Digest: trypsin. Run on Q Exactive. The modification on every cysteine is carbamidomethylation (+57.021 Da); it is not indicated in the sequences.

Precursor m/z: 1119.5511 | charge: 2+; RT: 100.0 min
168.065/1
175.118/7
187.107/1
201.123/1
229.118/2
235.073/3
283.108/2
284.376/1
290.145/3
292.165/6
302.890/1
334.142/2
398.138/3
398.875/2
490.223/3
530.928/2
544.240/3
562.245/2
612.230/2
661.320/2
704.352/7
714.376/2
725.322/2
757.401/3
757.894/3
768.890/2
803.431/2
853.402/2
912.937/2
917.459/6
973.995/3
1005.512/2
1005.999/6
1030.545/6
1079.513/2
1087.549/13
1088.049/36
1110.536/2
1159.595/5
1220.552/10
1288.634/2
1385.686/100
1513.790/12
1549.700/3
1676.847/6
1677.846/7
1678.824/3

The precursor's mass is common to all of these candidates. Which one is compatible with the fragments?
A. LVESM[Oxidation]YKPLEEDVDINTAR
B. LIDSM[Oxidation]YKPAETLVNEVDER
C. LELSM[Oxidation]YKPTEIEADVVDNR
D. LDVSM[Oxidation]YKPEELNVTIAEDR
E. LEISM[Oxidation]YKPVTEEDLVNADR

D, LDVSM[Oxidation]YKPEELNVTIAEDR. The number of matched b and y ions is 1 for A, 1 for B, 1 for C, 20 for D and 2 for E.

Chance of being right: 0.99
Identified fragments:
mz,ion
175.12,y1
187.11,VS internal
201.12,a2
229.12,b2
235.07,SM[Oxidation] internal
290.15,y2
292.17,YK internal
334.14,VSM[Oxidation] internal
398.14,SM[Oxidation]Y internal
490.22,y4
544.24,b5-H2O
562.25,b5
661.32,b11++
704.35,y6
725.32,b6
757.40,y13++
803.43,y7
853.40,b7
917.46,y8
1005.51,y17++
1030.55,y9
1079.51,b9
1087.55,prec-CH4SO++
1110.54,prec-H2O++
1159.60,y10
1288.63,y11
1385.69,y12
1513.79,y13
1676.85,y14
1677.85,y14 isotope